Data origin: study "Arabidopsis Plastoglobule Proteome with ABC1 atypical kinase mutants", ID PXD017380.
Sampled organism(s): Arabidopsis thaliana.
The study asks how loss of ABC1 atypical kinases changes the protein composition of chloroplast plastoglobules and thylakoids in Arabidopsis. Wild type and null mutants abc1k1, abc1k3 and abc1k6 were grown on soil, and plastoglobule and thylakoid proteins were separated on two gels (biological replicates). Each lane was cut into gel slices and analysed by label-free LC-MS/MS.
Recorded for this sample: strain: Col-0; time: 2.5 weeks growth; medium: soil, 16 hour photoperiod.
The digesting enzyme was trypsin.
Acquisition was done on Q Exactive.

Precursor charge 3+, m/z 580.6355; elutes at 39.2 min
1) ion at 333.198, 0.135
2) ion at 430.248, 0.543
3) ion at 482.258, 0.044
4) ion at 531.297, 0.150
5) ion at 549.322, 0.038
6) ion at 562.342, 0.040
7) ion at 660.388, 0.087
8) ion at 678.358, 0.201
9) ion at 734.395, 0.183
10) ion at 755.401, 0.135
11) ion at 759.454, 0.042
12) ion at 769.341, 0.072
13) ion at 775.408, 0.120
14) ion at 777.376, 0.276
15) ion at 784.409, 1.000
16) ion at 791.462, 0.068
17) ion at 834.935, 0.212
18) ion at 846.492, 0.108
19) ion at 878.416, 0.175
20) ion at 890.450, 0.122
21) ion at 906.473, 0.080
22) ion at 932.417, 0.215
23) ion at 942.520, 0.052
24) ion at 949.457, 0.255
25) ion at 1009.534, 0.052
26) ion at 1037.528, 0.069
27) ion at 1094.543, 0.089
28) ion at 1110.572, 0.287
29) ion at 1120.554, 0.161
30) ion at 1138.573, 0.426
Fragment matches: y2 +WK = 333.20, y3 +P = 430.25, y4 +T = 531.30, y5 +F = 678.36, y6 +I = 791.46, y7 +D = 906.47, y9 +GF = 1110.57, y13(2+) = 784.41, y14(2+) +T = 834.94, b9 = 949.46, y13-18(2+) = 775.41, b9-17 = 932.42
Peptide: ATGFRPGFDIFTPWK [99%]
Mods: none
Calculated monoisotopic mass: 1738.8831 Da
Mass error: +0.9 ppm
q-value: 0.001
Protein's organism: Arabidopsis thaliana
Neutral mass: 1738.885 Da
Peptide ends: one end was not made by the enzyme